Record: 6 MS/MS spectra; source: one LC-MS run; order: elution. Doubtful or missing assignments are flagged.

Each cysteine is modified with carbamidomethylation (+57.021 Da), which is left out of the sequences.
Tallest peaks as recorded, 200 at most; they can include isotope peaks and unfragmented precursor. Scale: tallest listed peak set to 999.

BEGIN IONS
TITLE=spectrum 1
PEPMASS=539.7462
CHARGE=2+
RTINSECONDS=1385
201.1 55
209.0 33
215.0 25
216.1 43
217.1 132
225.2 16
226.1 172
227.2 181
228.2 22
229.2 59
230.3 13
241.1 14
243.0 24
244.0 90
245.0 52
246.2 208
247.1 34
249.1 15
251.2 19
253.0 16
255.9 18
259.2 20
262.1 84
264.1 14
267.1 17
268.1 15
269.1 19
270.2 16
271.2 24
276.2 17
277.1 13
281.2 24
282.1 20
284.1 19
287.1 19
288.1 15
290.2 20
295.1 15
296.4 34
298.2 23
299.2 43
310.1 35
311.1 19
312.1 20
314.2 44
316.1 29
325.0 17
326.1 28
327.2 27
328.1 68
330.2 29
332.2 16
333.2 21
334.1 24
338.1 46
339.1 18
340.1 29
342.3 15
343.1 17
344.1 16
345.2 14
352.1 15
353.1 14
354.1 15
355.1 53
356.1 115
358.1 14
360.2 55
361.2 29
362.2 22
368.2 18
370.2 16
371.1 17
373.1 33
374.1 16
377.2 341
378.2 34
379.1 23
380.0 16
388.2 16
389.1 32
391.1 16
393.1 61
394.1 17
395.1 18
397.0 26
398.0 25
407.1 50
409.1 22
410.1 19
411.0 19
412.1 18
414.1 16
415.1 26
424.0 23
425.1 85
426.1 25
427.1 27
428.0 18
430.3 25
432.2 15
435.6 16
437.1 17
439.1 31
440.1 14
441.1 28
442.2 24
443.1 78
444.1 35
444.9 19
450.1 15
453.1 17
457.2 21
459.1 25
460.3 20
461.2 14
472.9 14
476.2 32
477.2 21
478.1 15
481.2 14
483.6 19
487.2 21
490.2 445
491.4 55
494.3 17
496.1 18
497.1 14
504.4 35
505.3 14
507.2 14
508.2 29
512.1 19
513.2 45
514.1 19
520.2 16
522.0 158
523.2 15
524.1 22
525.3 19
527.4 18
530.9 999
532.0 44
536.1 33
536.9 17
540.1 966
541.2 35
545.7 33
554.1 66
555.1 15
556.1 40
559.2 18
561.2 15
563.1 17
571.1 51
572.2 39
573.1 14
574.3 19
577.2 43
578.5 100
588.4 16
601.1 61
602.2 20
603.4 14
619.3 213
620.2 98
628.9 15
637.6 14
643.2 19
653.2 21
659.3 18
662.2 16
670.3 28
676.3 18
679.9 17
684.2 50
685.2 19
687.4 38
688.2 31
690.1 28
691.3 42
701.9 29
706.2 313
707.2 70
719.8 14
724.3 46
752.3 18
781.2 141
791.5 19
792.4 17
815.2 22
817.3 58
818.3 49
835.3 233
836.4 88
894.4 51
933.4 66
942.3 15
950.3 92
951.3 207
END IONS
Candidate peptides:
1) QDESELMAR (confidence 99%)
Annotated peaks: 216.1 (a2), 226.1 (b2-H2O), 244.0 (b2), 246.2 (y2), 355.1 (b3-H2O), 356.1 (b3-NH3), 373.1 (b3), 377.2 (y3), 378.2 (y3 13C), 443.1 (b4-NH3), 490.2 (y4), 530.9 (parent-H2O^2+), 571.1 (b5-H2O), 619.3 (y5), 620.2 (y5 13C), 684.2 (b6-H2O), 706.2 (y6), 707.2 (y6 13C), 817.3 (y7-H2O), 835.3 (y7), 836.4 (y7 13C), 950.3 (y8)

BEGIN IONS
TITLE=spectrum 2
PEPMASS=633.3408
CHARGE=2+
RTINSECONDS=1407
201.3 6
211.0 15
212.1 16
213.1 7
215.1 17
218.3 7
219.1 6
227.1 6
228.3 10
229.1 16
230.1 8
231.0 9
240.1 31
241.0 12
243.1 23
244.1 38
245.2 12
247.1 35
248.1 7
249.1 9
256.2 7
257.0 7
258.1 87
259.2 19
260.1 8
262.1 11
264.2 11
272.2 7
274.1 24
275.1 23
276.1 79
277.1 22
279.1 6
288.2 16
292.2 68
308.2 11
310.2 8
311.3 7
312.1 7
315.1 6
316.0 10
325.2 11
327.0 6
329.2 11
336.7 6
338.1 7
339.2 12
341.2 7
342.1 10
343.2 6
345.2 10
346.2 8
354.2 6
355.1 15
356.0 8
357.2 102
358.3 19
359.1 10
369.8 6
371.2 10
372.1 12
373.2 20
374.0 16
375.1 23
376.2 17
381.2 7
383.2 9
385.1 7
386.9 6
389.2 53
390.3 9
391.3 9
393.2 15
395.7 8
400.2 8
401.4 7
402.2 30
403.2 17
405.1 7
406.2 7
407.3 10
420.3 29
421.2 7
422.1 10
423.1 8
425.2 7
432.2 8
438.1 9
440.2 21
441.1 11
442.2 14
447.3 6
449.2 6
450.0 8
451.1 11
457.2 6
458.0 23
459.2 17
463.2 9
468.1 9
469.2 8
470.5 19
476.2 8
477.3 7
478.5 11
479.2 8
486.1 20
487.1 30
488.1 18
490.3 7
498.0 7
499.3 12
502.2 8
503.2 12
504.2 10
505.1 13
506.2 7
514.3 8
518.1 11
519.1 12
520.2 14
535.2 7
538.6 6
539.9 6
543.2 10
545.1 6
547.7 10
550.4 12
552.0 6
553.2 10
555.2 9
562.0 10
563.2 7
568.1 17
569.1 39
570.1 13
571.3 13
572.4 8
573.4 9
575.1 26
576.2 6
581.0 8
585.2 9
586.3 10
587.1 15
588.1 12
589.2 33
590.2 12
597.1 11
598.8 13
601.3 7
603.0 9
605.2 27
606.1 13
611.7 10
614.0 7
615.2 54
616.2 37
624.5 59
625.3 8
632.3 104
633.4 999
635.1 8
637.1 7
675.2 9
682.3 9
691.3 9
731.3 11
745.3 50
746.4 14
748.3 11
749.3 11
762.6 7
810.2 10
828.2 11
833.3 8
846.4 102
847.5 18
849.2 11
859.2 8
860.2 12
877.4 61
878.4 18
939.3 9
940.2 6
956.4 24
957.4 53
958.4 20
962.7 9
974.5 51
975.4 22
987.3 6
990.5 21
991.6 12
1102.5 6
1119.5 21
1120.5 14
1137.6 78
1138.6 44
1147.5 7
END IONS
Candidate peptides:
1) KYQTLGGEIEK (confidence 99%)
Annotated peaks: 264.2 (a2), 274.1 (b2-H2O), 276.1 (y2), 292.2 (b2), 371.2 (y3-H2O), 389.2 (y3), 390.3 (y3 13C), 402.2 (b3-H2O), 420.3 (b3), 421.2 (b3 13C), 503.2 (b4-H2O), 569.1 (y10^2+), 624.5 (parent-H2O^2+), 691.3 (b6), 745.3 (y7), 746.4 (y7 13C), 748.3 (b7), 846.4 (y8), 847.5 (y8 13C), 877.4 (b8), 878.4 (b8 13C), 974.5 (y9), 975.4 (y9 13C), 990.5 (b9), 991.6 (b9 13C), 1102.5 (b10-NH3), 1137.6 (y10), 1138.6 (y10 13C)

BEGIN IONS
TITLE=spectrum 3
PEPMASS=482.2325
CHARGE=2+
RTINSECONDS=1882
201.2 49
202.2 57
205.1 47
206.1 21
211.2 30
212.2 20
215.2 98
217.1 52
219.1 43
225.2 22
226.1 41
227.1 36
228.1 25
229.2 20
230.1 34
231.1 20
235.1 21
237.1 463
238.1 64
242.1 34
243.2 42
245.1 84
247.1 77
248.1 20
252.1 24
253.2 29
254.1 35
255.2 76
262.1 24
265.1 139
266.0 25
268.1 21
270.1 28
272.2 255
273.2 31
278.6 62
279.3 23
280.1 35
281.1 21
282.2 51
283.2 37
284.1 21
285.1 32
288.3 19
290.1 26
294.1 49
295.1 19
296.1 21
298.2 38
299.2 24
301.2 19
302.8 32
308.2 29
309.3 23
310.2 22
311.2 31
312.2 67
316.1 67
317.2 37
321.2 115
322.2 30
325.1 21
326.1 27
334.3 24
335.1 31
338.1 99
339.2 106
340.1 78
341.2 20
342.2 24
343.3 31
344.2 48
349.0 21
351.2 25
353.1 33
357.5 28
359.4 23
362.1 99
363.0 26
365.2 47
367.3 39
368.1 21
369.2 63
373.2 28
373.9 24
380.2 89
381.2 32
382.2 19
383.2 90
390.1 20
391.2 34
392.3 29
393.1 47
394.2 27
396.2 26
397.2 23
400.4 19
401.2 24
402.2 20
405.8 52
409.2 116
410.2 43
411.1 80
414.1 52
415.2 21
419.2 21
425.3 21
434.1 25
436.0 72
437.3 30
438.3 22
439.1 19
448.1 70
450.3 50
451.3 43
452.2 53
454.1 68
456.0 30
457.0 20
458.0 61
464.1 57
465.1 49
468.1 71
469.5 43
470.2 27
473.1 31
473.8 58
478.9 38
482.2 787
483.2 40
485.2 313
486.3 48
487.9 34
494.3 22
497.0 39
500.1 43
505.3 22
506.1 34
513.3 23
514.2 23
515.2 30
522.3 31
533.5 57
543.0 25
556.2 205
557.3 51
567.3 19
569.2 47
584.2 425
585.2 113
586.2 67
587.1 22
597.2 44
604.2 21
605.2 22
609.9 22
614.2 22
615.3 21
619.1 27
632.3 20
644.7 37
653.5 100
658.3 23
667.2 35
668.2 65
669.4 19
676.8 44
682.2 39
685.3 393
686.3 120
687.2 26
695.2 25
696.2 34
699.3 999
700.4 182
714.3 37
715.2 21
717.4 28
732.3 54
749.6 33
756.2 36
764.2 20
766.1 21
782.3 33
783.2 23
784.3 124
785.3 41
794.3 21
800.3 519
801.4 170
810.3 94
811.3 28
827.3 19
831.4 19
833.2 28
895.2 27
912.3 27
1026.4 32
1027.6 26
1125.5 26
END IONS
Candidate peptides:
1) YTDVFYR (confidence 99%)
Annotated peaks: 237.1 (a2), 247.1 (b2-H2O), 265.1 (b2), 321.2 (y2-NH3), 338.1 (y2), 362.1 (b3-H2O), 363.0 (b3-H2O 13C), 380.2 (b3), 381.2 (b3 13C), 485.2 (y3), 486.3 (y3 13C), 584.2 (y4), 585.2 (y4 13C), 699.3 (y5), 700.4 (y5 13C), 800.3 (y6), 801.4 (y6 13C)

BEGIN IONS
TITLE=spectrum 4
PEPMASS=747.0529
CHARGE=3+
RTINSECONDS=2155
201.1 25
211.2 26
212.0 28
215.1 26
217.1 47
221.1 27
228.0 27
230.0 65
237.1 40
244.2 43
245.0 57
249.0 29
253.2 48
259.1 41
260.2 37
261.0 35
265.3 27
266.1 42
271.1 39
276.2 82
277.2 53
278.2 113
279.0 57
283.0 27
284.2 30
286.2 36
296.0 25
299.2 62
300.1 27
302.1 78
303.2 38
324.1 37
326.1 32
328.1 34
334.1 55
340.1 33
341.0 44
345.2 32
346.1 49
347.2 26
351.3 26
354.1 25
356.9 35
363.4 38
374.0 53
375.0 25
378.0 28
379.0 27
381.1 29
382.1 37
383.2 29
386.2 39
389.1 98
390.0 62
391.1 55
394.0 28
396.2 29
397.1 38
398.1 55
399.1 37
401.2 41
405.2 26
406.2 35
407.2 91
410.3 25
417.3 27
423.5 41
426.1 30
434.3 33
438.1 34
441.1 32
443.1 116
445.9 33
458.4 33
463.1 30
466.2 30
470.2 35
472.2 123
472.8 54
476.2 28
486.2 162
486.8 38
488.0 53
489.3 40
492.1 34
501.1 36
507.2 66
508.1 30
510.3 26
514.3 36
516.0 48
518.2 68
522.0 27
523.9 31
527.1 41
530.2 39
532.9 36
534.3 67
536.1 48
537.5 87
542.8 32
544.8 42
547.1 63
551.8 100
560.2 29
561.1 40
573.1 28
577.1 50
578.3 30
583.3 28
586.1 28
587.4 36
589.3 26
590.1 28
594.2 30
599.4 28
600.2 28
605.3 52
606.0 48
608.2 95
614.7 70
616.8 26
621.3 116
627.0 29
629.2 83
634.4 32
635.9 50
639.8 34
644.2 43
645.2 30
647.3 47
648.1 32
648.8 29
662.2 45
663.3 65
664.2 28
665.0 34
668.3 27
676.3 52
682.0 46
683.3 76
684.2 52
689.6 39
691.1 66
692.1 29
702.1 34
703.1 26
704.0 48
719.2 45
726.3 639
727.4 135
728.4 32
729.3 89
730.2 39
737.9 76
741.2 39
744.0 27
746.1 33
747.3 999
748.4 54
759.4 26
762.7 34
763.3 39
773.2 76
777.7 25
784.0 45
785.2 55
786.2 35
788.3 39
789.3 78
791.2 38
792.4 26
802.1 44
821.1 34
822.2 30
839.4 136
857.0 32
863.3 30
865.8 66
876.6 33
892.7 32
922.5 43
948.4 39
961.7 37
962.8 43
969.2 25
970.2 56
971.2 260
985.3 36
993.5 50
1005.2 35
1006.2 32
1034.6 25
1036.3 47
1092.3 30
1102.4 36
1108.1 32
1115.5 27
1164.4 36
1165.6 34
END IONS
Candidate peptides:
1) ANLPIEGHAATGHMIPSVGPNR (confidence 99%)
Annotated peaks: 299.2 (b3), 386.2 (y3), 389.1 (y11^3+), 396.2 (b4), 443.1 (y4), 488.0 (b10^2+), 621.3 (b6-NH3), 629.2 (y6), 726.3 (y7), 727.4 (y7 13C), 773.2 (y15^2+), 839.4 (y8), 865.8 (y17^2+), 970.2 (y9), 971.2 (y19^2+)

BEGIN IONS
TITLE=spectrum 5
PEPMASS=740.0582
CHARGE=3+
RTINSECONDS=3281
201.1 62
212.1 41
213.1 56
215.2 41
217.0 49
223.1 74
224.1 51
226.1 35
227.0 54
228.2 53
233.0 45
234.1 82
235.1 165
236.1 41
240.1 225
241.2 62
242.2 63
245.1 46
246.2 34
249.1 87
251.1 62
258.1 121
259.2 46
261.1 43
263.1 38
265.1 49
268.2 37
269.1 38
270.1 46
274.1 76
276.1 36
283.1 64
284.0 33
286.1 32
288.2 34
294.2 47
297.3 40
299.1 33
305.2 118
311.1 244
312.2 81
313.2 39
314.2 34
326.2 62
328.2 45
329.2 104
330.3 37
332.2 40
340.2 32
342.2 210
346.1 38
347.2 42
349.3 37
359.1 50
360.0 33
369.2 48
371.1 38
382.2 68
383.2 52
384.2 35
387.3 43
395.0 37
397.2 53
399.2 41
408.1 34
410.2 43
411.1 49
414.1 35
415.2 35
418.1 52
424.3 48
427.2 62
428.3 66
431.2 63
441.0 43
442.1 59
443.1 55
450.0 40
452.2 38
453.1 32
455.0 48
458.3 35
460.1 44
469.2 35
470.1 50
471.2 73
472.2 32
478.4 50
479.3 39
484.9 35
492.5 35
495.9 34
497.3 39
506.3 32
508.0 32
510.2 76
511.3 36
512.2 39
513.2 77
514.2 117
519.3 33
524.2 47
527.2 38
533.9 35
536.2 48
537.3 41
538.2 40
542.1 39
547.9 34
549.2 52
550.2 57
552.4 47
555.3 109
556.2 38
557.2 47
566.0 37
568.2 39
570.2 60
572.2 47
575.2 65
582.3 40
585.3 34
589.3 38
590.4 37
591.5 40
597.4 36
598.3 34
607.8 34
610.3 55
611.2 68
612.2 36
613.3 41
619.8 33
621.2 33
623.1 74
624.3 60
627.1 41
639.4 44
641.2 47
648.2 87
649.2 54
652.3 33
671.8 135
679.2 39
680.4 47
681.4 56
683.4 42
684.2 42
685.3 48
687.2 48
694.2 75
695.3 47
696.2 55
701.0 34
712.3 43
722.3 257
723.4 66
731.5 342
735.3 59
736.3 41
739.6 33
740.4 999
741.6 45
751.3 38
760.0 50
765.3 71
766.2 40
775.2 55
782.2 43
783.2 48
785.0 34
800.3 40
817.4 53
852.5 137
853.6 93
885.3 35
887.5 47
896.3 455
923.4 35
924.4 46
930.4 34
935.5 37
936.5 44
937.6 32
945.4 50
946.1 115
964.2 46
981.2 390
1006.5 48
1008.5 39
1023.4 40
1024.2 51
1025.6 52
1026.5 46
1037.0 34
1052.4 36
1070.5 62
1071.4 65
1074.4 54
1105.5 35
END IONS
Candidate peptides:
1) EPFDVLVVGGGPAGASAAIYTAR (confidence 65%)
Annotated peaks: 227.0 (b2), 347.2 (y3), 510.2 (y4), 619.8 (b13^2+), 765.3 (y7), 766.2 (y7 13C), 852.5 (y8), 853.6 (y8 13C), 923.4 (y9), 1070.5 (b11)

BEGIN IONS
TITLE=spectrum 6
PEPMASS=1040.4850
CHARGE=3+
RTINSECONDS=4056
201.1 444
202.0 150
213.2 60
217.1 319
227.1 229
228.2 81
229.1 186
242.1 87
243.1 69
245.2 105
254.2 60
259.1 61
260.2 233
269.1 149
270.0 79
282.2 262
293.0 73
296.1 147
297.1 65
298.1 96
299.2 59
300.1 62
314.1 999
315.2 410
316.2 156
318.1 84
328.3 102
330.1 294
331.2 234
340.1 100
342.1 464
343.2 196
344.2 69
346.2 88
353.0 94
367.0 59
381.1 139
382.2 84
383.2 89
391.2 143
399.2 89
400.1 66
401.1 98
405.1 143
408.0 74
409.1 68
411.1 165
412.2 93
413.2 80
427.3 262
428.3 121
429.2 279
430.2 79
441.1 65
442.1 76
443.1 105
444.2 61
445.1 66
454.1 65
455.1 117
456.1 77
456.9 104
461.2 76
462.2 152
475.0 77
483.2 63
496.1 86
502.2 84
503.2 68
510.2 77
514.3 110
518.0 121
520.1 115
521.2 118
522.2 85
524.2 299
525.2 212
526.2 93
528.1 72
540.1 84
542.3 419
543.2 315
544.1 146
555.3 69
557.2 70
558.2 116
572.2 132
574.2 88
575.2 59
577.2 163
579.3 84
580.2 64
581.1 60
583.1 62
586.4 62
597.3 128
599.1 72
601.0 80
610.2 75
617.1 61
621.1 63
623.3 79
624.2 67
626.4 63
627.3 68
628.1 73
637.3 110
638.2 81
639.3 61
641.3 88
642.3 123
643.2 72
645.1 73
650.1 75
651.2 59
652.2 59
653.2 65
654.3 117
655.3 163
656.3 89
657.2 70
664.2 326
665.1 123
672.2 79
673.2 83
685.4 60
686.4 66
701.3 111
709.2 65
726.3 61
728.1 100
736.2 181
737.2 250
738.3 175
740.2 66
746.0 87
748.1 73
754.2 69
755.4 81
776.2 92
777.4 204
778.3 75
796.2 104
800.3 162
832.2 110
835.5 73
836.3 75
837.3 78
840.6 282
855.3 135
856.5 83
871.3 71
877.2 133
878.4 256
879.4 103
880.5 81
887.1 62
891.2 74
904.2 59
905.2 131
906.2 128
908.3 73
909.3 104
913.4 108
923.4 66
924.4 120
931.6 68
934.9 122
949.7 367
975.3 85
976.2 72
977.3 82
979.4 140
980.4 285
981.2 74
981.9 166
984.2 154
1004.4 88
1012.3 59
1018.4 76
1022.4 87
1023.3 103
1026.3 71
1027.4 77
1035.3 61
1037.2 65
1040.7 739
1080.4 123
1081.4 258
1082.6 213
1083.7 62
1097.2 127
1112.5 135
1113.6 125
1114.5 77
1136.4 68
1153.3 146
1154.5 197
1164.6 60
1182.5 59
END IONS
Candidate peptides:
1) YEDGDTDLMIPAIVTDEEYATISDMAIK (confidence 90%)
Annotated peaks: 260.2 (y2), 293.0 (b2), 314.1 (y3-NH3), 462.2 (y4), 577.2 (y5), 664.2 (y6), 665.1 (y6 13C), 777.4 (y7), 796.2 (b7), 878.4 (y8), 879.4 (y8 13C), 909.3 (b8), 949.7 (y9), 984.2 (y18^2+), 1004.4 (b18^2+), 1022.4 (b9-H2O), 1112.5 (y10), 1153.3 (b10)

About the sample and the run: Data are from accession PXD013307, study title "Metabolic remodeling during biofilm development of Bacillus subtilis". Sample from Bacillus subtilis subsp. subtilis NCIB 3610 = ATCC 6051 = DSM 10. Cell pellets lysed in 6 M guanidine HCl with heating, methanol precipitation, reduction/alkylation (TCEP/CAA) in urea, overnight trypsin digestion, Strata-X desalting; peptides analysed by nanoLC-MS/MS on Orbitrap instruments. The peptides come from proteins digested with trypsin. Fragmented by HCD. Fragment tolerance: 0.5 m/z.